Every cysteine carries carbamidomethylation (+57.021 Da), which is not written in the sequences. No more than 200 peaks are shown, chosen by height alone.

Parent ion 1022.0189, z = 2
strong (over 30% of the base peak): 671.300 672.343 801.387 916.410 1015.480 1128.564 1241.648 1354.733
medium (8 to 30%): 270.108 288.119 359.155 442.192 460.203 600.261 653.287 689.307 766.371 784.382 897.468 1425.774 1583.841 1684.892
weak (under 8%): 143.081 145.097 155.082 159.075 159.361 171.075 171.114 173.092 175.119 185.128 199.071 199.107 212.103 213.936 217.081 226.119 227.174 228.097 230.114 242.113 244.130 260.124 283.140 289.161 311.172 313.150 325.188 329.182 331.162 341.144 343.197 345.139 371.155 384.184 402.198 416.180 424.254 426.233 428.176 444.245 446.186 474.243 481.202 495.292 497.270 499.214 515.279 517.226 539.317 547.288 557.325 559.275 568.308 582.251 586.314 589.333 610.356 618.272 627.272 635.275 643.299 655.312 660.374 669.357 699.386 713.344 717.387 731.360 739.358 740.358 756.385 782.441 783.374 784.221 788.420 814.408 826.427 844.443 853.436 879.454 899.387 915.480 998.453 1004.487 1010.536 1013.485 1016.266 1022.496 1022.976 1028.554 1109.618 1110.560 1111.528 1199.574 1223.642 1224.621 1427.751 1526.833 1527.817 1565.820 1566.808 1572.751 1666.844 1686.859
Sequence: DTAATGTAIIIVDEPTGQNR
Match confidence: 0.99
Modified residues: none; Calculated mass: 2042.0280 Da; Error: -2.3 ppm; Bond coverage: 16 of 19; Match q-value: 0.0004; Stretches of unproven order: D1-T2, P15-T16, G17-Q18
Assigned peaks:
143.08  internal AA
145.10  internal TA-CO
155.08  internal TA-H2O
159.08  internal TG
171.11  internal PT-CO
173.09  internal TA
175.12  y1
185.13  internal AI
199.07  b2-H2O
199.11  internal PT
212.10  internal ATG-H2O
217.08  b2
226.12  internal TAA-H2O
227.17  internal II
230.11  internal ATG
244.13  internal TAA
260.12  a3
270.11  b3-H2O
288.12  b3
289.16  y2
331.16  a4
341.14  b4-H2O
343.20  internal GTAI
359.16  b4
442.19  b5-H2O
460.20  b5
474.24  y4
499.21  b6-H2O
517.23  b6
600.26  b7-H2O
618.27  b7
655.31  y6-NH3
669.36  y12-NH3 2+
671.30  b8-H2O
672.34  y6
689.31  b8
783.37  y7-H2O
784.38  b9-H2O
801.39  y7
897.47  b10-H2O
899.39  y8-NH3
915.48  b10
916.41  y8
998.45  y9-NH3
1015.48  y9
1028.55  b11
1109.62  b12-H2O
1110.56  y10-H2O
1111.53  y10-NH3
1128.56  y10
1223.64  y11-H2O
1224.62  y11-NH3
1241.65  y11
1354.73  y12
1425.77  y13
1526.83  y14
1565.82  y15-H2O
1583.84  y15
1684.89  y16

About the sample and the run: Sample: Verticillium dahliae JR2. The sample: strain: JR2; material: mycelium; medium: simulated xylem medium; time: 2 days; extract: GFP pull-down eluate. The enzyme used for digestion was trypsin. The instrument in this experiment was Q Exactive HF. Peaks come from MaxQuant's processed lists, in which most multiply charged fragments are given as 1+.